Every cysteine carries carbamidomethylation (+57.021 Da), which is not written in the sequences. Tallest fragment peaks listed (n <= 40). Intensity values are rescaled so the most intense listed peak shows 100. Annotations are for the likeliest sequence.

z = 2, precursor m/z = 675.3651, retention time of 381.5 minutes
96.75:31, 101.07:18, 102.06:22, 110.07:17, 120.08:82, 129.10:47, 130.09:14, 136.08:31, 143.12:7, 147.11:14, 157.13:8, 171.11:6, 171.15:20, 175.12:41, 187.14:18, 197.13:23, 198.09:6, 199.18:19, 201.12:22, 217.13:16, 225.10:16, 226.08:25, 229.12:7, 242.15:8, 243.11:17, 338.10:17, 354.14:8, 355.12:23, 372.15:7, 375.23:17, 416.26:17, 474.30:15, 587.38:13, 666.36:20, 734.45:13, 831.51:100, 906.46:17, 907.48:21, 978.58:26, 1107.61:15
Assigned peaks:
a1 101.07
immonium E 102.06
immonium F 120.08
y1 175.12
int(SL) 201.12
b2-H2O 225.10
b2-NH3 226.08
b2 243.11
b3-H2O 354.14
b3-NH3 355.12
b3 372.15
y3 375.23
y7^2 416.26
y4 474.30
y5 587.38
precursor-H2O^2 666.36
y6 734.45
y7 831.51
y8 978.58
y9 1107.61
Possible identities:
  QNEFPFIVSLR, probability 99%
Chemical formula: C63H96N16O17
Calculated mass: 1348.7139 Da
Backbone bonds with an ion: 8 of 10
Observed mass: 1348.716 Da
Order not fixed by the main ion series: Q1-N2, S9-L10

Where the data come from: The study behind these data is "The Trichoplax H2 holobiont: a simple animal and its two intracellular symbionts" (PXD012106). Taxon: Trichoplax sp. H2. Proteolysis was carried out with trypsin. The mass spectrometer used was Q Exactive, with HCD as the fragmentation method.